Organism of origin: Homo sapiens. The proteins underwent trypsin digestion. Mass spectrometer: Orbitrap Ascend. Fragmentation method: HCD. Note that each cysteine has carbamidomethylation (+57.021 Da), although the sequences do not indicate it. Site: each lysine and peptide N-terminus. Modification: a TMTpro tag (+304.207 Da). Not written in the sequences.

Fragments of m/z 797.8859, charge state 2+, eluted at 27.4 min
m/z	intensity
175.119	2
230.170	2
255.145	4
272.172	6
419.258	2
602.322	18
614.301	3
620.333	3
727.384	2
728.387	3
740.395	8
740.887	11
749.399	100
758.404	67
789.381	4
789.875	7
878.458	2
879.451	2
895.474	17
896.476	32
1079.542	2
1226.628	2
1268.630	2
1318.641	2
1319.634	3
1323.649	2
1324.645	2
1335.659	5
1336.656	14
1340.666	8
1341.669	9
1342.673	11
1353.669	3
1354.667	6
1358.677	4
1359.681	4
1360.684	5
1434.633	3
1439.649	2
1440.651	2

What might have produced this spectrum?
1. NGGS(ph)PALNNNPR: very high

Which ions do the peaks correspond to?
175.119 → y1
255.145 → y2-NH3
272.172 → y2
419.258 → b1
602.322 → b4-H3PO4
614.301 → y5
727.384 → y6
895.474 → y8